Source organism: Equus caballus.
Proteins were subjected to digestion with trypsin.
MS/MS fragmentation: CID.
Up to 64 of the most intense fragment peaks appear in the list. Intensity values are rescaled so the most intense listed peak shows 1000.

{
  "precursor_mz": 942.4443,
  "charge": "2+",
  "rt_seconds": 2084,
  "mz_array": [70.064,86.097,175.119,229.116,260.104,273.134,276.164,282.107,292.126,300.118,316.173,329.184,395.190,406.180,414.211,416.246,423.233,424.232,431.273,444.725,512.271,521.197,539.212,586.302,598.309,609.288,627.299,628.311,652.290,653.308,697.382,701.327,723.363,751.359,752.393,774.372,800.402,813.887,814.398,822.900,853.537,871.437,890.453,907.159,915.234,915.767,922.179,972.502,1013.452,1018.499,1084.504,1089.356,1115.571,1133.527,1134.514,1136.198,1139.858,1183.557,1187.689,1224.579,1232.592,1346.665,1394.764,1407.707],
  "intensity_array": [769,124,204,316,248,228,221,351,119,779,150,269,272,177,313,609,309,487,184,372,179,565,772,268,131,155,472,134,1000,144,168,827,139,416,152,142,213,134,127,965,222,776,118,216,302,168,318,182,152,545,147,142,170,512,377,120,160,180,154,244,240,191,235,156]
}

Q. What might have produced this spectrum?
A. [Gln->pyro-Glu]-QQPSDLVDFAVDYFTR
P(correct): 0.99

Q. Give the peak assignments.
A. 175.12 [y1] | 276.16 [y2] | 423.23 [y3] | 586.30 [y4] | 701.33 [y5] | 800.40 [y6] | 871.44 [y7] | 1018.50 [y8] | 1133.53 [y9] | 1232.59 [y10] | 774.37 [y13(2+)] | 822.90 [y14(2+)] | 539.21 [b5] | 652.29 [b6] | 751.36 [b7] | 1013.45 [b9] | 1084.50 [b10] | 1183.56 [b11] | 813.89 [y14-18(2+)] | 814.40 [y14-17(2+)] | 406.18 [b4-18] | 521.20 [b5-18] | 723.36 [a7] | 282.11 [internal PSD-18] | 300.12 [internal PSD] | 512.27 [internal PSDLV] | 627.30 [internal PSDLVD] | 70.06 [imm(P)] | 86.10 [imm(L/I)]

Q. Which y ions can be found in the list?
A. y1, y2, y3, y4, y5, y6, y7, y8, y9, y10, y13 and y14.

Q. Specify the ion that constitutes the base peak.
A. mz=652.290; ion=b6; description=the first 6 residues (QQPSDL), charge 1+

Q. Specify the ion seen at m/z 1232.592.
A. The ion y10 accounts for m/z 1232.592: the last 10 residues (VDFAVDYFTR), charge 1+.

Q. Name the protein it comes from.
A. cAMP-dependent protein kinase type II-alpha regulatory subunit (PRKAR2A, A0A3Q2GUY5), residues 24 to 39.